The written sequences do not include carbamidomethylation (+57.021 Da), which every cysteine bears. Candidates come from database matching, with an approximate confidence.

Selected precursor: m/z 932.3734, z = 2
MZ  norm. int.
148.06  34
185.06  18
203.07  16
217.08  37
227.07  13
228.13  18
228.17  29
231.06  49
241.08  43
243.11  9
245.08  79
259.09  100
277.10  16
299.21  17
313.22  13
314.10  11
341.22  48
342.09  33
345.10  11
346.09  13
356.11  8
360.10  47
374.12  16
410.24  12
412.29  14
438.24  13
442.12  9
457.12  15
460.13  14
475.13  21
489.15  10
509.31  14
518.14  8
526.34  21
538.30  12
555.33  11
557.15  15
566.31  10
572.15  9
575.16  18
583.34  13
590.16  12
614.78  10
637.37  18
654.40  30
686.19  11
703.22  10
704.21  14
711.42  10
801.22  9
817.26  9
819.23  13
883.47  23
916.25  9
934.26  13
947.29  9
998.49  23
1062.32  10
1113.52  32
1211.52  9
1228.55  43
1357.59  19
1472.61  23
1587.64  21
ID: VKALNGAGGDDDDEDDEE (prob. 0.99)
Modified residues: none
Explained intensity: 69%
Backbone bonds with an ion: 14 of 17
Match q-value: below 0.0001
Measured neutral mass: 1862.732 Da
Order not fixed by the main ion series: V1-K2, G6-A7, G9-D10
Peak annotations:
148.06: y1
203.07: int DD-CO
217.08: int DE-CO
227.07: int DE-H2O
228.13: int LN
228.17: b2
231.06: int DD
243.11: int NGA
245.08: int DE
259.09: y2-H2O
277.10: y2
299.21: b3
313.22: int KAL
342.09: int DDE-H2O
345.10: int GGDD
346.09: int DDD
360.10: int DDE
374.12: y3-H2O
412.29: b4
475.13: int DDDE
489.15: y4-H2O
509.31: b5-NH3
526.34: b5
614.78: b13++
637.37: b7-NH3
654.40: b7
711.42: b8
883.47: b10
998.49: b11
1113.52: b12
1211.52: b13-NH3
1228.55: b13
1357.59: b14
1472.61: b15
1587.64: b16

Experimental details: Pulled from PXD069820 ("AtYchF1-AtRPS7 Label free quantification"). The sample was obtained from Arabidopsis thaliana. Conditions of this sample: material: whole seedlings; time: 11 days old. Digestion was done with trypsin. The mass spectrometer used was Orbitrap Fusion Lumos, with HCD as the fragmentation method.